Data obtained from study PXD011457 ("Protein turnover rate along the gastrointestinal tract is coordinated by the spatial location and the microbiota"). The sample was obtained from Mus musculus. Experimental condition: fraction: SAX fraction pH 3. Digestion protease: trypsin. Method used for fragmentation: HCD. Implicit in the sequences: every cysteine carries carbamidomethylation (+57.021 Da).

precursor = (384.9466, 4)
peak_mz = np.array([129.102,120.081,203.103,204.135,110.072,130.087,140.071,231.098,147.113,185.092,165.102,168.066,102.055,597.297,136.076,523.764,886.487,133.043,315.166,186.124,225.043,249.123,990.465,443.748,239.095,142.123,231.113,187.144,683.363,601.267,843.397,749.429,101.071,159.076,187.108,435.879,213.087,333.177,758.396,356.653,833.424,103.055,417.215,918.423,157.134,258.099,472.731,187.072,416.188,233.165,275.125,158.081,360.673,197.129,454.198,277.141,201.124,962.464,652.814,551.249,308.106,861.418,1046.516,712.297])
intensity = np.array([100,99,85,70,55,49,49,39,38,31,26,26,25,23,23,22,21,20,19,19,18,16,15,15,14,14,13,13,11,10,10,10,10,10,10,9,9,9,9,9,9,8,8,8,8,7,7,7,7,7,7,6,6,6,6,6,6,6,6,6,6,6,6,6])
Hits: {"ITEFCHRFLEGK": "firm"}
Elemental formula: C69H105N19O19S
Mass error: +1.2 ppm
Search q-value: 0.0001
Protein match: Protein disulfide-isomerase (P4hb, P09103)
Order taken from the database: I1-E3, R7-L9
Peak assignments: {"102.055": "E immonium", "110.072": "H immonium", "120.081": "F immonium", "129.102": "y1-H2O", "130.087": "y1-NH3", "133.043": "C(cam) immonium", "147.113": "y1", "186.124": "y2-H2O", "187.108": "y2-NH3", "187.144": "a2", "197.129": "b2-H2O", "204.135": "y2", "315.166": "y3-H2O", "333.177": "y3", "443.748": "y7++", "454.198": "internal CHR", "523.764": "y8++", "597.297": "y9++", "601.267": "internal FCHR", "652.814": "y10-H2O++", "749.429": "y6", "886.487": "y7", "1046.516": "y8"}